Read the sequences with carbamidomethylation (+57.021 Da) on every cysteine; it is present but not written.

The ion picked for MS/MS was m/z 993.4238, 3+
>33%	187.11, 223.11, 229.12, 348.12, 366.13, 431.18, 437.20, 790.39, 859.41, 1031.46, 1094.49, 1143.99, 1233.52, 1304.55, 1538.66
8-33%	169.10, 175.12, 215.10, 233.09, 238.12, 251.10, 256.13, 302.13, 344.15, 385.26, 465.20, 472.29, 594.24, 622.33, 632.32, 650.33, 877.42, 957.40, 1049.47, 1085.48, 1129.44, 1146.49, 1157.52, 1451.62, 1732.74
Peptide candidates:
1. YSDVEVPASVTGHSFASDGDS[Phospho]GTCSPLR (95%)
Modifications: phosphorylation on S21
Molecular formula: C121H185N34O50PS
Calculated mass: 2977.2437 Da
Source protein: Alpha-adducin (Add1, Q9QYC0)
Precursor neutral mass: 2977.250 Da
Order not shown by the fragments: Y1-S2, V6-D18, G19-S21, G22-T23, P26-L27
Peak annotations:
- 169.10: int. PA
- 175.12: y1
- 187.11: int. SV
- 215.10: int. DV
- 223.11: a2
- 229.12: int. VE
- 233.09: b2-H2O
- 238.12: int. PAS-H2O
- 251.10: b2
- 256.13: int. PAS
- 302.13: int. SDV
- 344.15: int. DVE
- 348.12: b3-H2O
- 366.13: b3
- 385.26: y3
- 431.18: int. SDVE
- 437.20: a4
- 465.20: b4
- 472.29: y4
- 594.24: b5
- 632.32: y5
- 790.39: y7
- 859.41: y8-H3PO4
- 1031.46: y10-H3PO4
- 1094.49: y22-H3PO4++
- 1129.44: y10
- 1146.49: y11-H3PO4
- 1233.52: y12-H3PO4
- 1304.55: y13-H3PO4
- 1451.62: y14-H3PO4
- 1538.66: y15-H3PO4
- 1732.74: y17-H3PO4

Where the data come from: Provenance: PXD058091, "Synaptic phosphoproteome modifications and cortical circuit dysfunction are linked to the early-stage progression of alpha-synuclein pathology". The sample was taken from Mus musculus. The sample: strain: C57; material: sensorimotor cortex homogenate; treatment: alpha-synuclein preformed fibrils; time: 3 months post-injection; extract: phosphopeptide enrichment (PolyMAC). enzyme=trypsin. Mass spectrometer: Orbitrap Fusion Lumos. Fragmentation method: HCD.